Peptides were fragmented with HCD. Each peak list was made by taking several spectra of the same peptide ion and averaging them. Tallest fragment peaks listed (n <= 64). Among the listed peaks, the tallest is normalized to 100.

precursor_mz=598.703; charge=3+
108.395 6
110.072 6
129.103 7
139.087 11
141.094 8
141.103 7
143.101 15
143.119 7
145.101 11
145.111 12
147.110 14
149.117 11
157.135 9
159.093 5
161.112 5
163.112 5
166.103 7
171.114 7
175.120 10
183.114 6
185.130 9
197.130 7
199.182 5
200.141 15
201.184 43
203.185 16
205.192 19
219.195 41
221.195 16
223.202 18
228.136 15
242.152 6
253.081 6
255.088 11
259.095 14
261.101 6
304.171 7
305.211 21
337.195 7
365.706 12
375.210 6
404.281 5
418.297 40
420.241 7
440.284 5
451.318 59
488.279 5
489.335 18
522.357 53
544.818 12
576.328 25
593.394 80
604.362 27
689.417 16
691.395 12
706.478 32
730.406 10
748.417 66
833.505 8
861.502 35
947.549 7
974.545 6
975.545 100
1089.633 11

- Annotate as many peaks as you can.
  975.545: b7, 593.394: y3, 748.417: b5, 451.318: y1, 522.357: y2, 418.297: b1, 861.502: b6, 706.478: y4, 604.362: b3, 305.211: tag ion, 489.335: b2, 200.141: int(LN-CO), 228.136: int(LN), 691.395: b4, 730.406: b5-H2O, 185.130: int(IA), 157.135: int(IA-CO), 833.505: a6, 947.549: a7, 143.119: int(GL-CO), 171.114: int(GL)

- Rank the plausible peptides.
  (itraq8)-LADSGLNIIAAK(itraq8)
Estimated confidence: high

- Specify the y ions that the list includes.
  y1, y2, y3 and y4.

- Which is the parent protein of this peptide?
  Succinate--CoA ligase [ADP-forming] subunit beta (sucC, P0A836), residues 361 to 372.

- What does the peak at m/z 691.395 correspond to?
  m/z 691.395 is labelled b4, which refers to the first 4 residues (LADS), charge 1+.

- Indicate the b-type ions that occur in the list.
  b1, b2, b3, b4, b5, b6 and b7.